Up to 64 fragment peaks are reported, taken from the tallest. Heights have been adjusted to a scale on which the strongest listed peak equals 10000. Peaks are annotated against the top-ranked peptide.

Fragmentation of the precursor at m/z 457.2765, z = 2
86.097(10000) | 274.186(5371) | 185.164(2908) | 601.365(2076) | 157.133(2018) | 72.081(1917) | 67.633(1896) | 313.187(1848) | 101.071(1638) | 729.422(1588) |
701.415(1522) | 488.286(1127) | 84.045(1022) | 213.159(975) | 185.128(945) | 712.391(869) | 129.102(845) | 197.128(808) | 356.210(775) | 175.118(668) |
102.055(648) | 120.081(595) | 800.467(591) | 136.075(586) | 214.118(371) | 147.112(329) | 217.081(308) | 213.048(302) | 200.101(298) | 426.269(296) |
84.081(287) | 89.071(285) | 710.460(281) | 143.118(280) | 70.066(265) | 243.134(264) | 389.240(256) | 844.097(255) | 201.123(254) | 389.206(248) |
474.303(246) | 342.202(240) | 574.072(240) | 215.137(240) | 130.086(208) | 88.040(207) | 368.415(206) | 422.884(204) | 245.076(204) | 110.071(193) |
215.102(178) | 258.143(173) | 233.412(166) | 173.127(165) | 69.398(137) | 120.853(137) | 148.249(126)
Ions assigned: 72.081 = immonium V, 84.045 = immonium Q-NH3, 86.097 = immonium L/I, 88.040 = immonium D, 101.071 = immonium Q, 157.133 = a2, 175.118 = y1, 185.128 = b2, 185.164 = int(IV-CO), 200.101 = int(AQ), 213.159 = int(IV), 215.102 = int(VD), 274.186 = y2, 313.187 = b3, 356.210 = y6-H2O++, 426.269 = b4, 488.286 = y4, 601.365 = y5, 712.391 = y6-NH3, 729.422 = y6, 800.467 = y7
Possible peptides:
* LAQIVDVR	almost certain, 99%
Error: -0.9 ppm | Explained intensity: 73% | Cleavages seen: 6 of 7

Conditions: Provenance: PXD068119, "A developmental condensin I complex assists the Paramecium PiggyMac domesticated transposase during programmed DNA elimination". The sample originates from Paramecium tetraurelia. The digest was prepared with trypsin. The experiment used timsTOF Pro 2 as its mass spectrometer.